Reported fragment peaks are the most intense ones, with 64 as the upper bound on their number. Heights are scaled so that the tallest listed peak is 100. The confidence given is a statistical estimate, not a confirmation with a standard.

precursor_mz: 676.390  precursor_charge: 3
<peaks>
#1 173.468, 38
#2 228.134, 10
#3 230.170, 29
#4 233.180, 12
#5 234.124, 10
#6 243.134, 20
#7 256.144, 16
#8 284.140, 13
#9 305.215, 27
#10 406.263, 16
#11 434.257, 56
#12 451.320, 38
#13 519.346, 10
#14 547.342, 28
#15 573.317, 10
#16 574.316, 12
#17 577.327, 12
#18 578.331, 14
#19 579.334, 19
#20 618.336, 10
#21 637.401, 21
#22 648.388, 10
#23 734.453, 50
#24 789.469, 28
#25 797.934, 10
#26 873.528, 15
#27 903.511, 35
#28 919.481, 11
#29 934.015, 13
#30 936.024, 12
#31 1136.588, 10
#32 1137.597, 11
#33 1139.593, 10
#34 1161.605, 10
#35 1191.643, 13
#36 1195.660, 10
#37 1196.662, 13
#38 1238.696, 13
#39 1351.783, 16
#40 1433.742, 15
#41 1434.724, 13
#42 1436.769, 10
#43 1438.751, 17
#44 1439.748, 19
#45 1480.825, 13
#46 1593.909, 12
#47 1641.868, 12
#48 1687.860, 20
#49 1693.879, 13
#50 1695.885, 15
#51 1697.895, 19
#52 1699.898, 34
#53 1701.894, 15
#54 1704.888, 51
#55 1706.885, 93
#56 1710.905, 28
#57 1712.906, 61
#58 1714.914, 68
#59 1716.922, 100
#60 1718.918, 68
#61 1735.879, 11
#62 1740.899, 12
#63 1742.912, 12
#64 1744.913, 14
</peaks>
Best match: (+304.21)-ELELNFSRPWK(+304.21)
Estimated probability: 0.99
Theoretical neutral mass: 2026.1461 Da; Source protein: Lysine--tRNA ligase, cytoplasmic (KRS1, P15180); Location: 386-396; Species: Saccharomyces cerevisiae; Measured neutral mass: 2026.148 Da
Fragment assignments: 434.257: b1; 734.453: y3; 451.320: y1; 903.511: b5; 789.469: b4; 547.342: b2; 305.215: tag ion; 637.401: y2; 406.263: a1; 1351.783: y8; 873.528: y4-NH3; 1238.696: y7; 1480.825: y9; 1593.909: y10; 648.388: a3; 519.346: a2

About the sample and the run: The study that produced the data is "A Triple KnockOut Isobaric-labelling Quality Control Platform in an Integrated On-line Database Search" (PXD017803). Species of origin: Saccharomyces cerevisiae. Peptides were generated by digestion with trypsin. Fragmentation technique: HCD.